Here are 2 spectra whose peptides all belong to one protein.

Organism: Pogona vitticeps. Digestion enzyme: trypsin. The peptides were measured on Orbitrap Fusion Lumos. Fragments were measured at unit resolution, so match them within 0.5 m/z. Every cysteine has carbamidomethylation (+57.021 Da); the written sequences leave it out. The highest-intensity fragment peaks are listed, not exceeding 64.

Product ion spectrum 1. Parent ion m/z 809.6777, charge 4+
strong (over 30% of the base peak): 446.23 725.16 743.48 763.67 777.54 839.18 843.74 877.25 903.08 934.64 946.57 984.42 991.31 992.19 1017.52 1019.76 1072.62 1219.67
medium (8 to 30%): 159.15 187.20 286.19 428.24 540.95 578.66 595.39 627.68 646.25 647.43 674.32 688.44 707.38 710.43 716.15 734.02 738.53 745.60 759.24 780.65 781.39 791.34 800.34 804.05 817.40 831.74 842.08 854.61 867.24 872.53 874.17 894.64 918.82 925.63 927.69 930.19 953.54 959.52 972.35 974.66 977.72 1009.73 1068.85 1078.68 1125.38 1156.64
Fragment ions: y6+ = 646.25, y7+ +P = 743.48, y8+ +E = 872.53, y10+ +SL = 1072.62, y11+ +F = 1219.67, y14++ +PDK = 780.65, y16++ +PM = 894.64, y20++ = 1078.68, y21++ +R = 1156.64, y24+++ +HLG = 874.17, y25+++ +S = 903.08, y26+++ +M = 946.57, y27+++ +L = 984.42, y28+++ +V = 1017.52, b2+ +SV = 187.20, b3+ +V = 286.19, b10++ = 540.95, b14++ = 725.16, b16++ +PM = 839.18, a2+ = 159.15
Best match: SVVLMSHLGRPDGVPMPDKFSLEPVSAELK (0.99)

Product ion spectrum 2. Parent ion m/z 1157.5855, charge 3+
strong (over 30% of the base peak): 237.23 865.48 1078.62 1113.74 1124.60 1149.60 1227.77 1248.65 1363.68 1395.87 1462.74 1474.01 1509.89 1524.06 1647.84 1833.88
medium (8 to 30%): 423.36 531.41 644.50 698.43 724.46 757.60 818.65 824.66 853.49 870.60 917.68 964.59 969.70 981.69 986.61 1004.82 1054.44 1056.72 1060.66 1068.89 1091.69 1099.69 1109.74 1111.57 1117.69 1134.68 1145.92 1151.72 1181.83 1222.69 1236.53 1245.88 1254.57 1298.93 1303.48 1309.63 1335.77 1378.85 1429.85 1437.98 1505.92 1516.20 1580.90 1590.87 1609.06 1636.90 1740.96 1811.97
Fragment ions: y4+ = 531.41, y5+ +L = 644.50, y6+ +L = 757.60, y7+ +I = 870.60, y8+ +V = 969.70, y9+ +S = 1056.72, y10+ +G = 1113.74, y11+ +N = 1227.77, y12+ +A = 1298.93, y13+ +P = 1395.87, y13++ = 698.43, y14+ +N = 1509.89, y15+ +A = 1580.90, y16+ +C = 1740.96, y17+ +A = 1811.97, b10+ = 1134.68, b18++ = 981.69, y7-NH3+ = 853.49, y13-NH3+ = 1378.85, b9-NH3+ = 1060.66, b10-NH3+ = 1117.69, precursor-H2O+++ = 1151.72
Best match: DVTFLKNCVGPEVEAACANPANGSVILLENLR (0.98)

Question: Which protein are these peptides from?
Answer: Phosphoglycerate kinase (PGK1, A0A6J0SUG5).

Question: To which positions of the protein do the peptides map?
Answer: SVVLMSHLGRPDGVPMPDKFSLEPVSAELK (57-86), DVTFLKNCVGPEVEAACANPANGSVILLENLR (92-123).

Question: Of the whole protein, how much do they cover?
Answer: The peptides include 62 of the 417 residues of the protein (15%).